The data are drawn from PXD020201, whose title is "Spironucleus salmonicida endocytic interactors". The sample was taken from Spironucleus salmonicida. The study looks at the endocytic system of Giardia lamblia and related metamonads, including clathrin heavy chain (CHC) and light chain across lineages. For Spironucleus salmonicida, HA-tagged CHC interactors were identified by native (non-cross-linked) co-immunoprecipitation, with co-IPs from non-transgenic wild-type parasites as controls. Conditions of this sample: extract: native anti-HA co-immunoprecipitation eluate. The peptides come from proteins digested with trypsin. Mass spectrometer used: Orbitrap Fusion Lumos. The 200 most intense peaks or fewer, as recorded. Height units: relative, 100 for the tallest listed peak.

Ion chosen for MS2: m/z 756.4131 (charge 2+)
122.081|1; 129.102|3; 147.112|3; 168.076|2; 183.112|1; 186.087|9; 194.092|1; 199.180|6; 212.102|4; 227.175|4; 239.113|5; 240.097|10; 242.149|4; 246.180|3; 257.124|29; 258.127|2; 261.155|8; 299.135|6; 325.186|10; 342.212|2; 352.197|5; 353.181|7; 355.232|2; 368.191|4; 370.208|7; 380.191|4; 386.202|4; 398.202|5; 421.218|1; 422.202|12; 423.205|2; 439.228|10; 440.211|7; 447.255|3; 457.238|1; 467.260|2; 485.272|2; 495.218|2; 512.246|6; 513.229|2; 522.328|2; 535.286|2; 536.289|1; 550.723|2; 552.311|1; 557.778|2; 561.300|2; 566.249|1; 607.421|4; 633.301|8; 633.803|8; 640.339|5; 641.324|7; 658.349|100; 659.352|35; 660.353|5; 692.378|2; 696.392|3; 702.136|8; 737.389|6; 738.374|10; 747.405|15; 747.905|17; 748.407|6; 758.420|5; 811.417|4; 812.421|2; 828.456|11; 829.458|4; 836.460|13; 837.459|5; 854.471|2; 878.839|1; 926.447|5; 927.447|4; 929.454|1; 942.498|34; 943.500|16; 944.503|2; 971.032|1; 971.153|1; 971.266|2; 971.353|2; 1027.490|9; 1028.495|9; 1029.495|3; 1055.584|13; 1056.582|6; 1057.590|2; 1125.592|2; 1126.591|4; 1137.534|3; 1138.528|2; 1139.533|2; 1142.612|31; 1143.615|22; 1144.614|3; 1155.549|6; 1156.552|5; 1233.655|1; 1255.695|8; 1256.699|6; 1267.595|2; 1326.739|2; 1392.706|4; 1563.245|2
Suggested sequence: QGAISINAVPNSVNK
Chance of being right: 0.99
Could also be: -
PTMs: none
Chemical formula: C64H110N20O22
Share of listed intensity explained: 75%
Observed mass: 1510.812 Da
Fragment annotation:
mz,ion
147.112,y1
261.155,y2
447.255,y4
561.300,y5
658.349,y6
828.456,y8
942.498,y9
1055.584,y10
1142.612,y11
1255.695,y12
1326.739,y13
692.378,y14++
186.087,b2
257.124,b3
370.208,b4
457.238,b5
854.471,b9
129.102,y1-H2O
342.212,y3-H2O
640.339,y6-H2O
641.324,y6-NH3
1125.592,y11-NH3
168.076,b2-H2O
239.113,b3-H2O
240.097,b3-NH3
352.197,b4-H2O
353.181,b4-NH3
439.228,b5-H2O
440.211,b5-NH3
552.311,b6-H2O
737.389,b8-H2O
738.374,b8-NH3
836.460,b9-H2O
1233.655,b13-H2O
747.405,prec-H2O++
212.102,internal-PN
242.149,internal-GAI
299.135,internal-PNS
386.202,internal-SINA
398.202,internal-VPNS
512.246,internal-PNSVN
258.127,b3 13C
659.352,y6 13C
660.353,y6 13C2
747.905,prec-H2O++ 13C
748.407,prec-H2O++ 13C2
829.458,y8 13C
837.459,b9-H2O 13C
943.500,y9 13C
944.503,y9 13C2
1056.582,y10 13C
1057.590,y10 13C2
1143.615,y11 13C
1144.614,y11 13C2
1256.699,y12 13C